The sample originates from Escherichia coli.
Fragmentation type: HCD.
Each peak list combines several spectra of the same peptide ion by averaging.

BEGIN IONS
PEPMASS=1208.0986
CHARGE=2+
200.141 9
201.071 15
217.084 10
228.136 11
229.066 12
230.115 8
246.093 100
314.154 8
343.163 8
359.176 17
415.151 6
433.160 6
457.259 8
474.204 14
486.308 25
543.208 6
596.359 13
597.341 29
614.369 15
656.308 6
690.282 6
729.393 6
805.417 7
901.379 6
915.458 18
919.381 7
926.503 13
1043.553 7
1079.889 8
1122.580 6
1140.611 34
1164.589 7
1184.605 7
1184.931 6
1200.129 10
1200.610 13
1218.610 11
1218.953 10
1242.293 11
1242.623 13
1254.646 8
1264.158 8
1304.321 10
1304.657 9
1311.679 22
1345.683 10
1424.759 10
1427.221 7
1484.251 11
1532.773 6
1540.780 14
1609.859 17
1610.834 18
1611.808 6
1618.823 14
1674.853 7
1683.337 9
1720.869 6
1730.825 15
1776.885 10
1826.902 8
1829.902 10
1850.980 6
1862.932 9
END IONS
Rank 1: ANE[Oxidation]AYLQGQLGNPKGEDQPNKK
Confidence in the match: 99%
PTMs: oxidation on E3
Formula: C102H163N31O37
Explained intensity: 29%
Source protein: Fructose-bisphosphate aldolase class 2 (fbaA, P0AB71)
Protein's organism: Escherichia coli
Peak annotations: 314.154 is internal-QGQ, 486.308 is y(4), 597.341 is y(5)-NH3, 614.369 is y(5), 729.393 is y(6), 805.417 is y(15)++, 915.458 is y(8), 1043.553 is y(9), 1122.580 is y(10)-H2O, 1140.611 is y(10), 1254.646 is y(11), 1311.679 is y(12), 1424.759 is y(13), 1609.859 is y(15), 1720.869 is y(16)-NH3, 1850.980 is y(17)